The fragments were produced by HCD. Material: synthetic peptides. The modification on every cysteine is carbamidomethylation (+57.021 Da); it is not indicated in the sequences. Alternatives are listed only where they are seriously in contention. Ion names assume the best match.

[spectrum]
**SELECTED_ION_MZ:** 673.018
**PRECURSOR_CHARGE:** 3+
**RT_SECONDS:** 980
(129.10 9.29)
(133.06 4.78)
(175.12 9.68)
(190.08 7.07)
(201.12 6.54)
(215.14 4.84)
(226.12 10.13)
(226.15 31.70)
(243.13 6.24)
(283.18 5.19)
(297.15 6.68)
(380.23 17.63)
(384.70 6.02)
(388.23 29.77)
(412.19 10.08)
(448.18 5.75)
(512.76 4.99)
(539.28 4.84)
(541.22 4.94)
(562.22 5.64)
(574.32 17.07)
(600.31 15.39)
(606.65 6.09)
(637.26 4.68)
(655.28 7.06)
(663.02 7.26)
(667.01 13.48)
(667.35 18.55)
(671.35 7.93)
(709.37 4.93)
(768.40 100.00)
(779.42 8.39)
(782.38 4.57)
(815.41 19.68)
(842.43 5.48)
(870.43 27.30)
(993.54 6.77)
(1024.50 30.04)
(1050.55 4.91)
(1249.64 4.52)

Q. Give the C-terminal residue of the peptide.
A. R, that is, arginine.

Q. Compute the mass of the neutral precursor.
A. With 1.00728 as the proton mass, (m/z − 1.00728) × 3 = 2016.032 Da.

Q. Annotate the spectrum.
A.
y1 +R	175.12
y4 +AAA	388.23
y6 +PD	600.31
y7 +A	671.35
y8 +P	768.40
y8^2	384.70
y10 +PK	993.54
y11 +G	1050.55
y12^2 +P	574.32
y16^2	782.38
b2 +LS	201.12
b8	870.43
b10 +PG	1024.50
b10^2	512.76
b12 +PK	1249.64
b14^2 +PA	709.37
b16^2 +PD	815.41
b17-NH3^2	842.43
p-H2O^3	667.01
p-NH3^3	667.35
int. PK	226.15
int. GPK	283.18
int. PGPK	380.23

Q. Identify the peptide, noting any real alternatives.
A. LSPRAQGCPGPKPAPDAAAR
Est. probability: 99%

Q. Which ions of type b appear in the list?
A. b2, b8, b10, b12, b14 and b16.